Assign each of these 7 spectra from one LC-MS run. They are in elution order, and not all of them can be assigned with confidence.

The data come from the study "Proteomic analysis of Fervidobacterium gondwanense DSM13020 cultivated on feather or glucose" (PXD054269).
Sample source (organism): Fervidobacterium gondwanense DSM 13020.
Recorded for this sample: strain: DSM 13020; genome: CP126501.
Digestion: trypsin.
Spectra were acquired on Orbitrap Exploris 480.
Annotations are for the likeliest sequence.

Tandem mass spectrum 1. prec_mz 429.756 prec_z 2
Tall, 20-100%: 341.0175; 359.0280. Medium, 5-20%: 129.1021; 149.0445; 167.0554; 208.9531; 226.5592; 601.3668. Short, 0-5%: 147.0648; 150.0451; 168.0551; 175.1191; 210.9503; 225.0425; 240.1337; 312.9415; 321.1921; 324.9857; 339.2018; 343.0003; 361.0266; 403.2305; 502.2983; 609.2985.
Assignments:
y1 +R	175.1191
y3 +ID	403.2305
y4 +V	502.2983
y5 +V	601.3668
b2-H2O	240.1337
b3-H2O	339.2018
Candidate peptides:
1. EKVVIDR: probable, 85%

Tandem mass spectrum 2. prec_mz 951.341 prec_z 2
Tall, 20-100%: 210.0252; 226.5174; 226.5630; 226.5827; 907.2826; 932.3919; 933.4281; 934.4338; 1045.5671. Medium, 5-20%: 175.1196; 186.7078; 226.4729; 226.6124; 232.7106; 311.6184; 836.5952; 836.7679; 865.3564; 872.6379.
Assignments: none made
Candidate peptides: not identified

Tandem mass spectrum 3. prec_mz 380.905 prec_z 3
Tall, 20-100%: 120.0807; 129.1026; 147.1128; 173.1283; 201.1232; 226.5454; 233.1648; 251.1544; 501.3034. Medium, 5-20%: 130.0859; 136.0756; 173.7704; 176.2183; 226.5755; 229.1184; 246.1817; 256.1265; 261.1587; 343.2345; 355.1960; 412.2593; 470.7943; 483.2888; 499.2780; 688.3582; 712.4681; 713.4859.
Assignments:
y1 +K	147.1128
y2 +V	246.1817
y3 +P	343.2345
y7	712.4681
y9++ +VE	470.7943
b2 +SI	201.1232
y1-H2O	129.1026
y1-NH3	130.0859
y8-H2O++	412.2593
a2	173.1283
Candidate peptides:
1. SIVEAAKVPVK: probable, 90%

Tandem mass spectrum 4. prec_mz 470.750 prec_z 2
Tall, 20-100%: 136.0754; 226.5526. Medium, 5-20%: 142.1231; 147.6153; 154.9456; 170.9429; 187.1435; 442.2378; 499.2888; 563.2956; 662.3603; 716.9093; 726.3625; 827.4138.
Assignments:
y5	563.2956
y6 +Y	726.3625
y7 +T	827.4138
y6-CH4SO	662.3603
a2	187.1435
Y immonium	136.0754
Candidate peptides:
1. ITYALM(ox)GR: probable, 90%

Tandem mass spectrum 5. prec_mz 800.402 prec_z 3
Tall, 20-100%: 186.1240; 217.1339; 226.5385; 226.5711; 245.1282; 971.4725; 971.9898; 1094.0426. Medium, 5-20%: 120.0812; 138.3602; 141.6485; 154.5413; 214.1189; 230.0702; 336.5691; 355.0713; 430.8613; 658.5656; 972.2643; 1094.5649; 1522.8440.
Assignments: none made
Candidate peptides: unknown

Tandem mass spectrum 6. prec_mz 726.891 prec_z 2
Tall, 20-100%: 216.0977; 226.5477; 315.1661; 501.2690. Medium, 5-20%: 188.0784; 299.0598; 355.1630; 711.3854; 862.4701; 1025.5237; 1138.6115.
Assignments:
y4	501.2690
y7 +FTL	862.4701
y8 +Y	1025.5237
y9 +L	1138.6115
b2 +TN	216.0977
b3 +V	315.1661
internal PQE	355.1630
Candidate peptides:
1. TNVLYFTLPQEK: probable, 90%

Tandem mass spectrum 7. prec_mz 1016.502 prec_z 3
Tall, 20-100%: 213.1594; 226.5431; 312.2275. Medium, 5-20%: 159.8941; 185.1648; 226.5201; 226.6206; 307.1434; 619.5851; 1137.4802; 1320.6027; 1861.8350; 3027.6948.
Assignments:
y2 +C(cam)K	307.1434
b2 +VL	213.1594
b3 +V	312.2275
a2	185.1648
Candidate peptides:
1. VLVVNC(cam)GSSSIKYQFLDMETEQVLC(cam)K: uncertain, 60%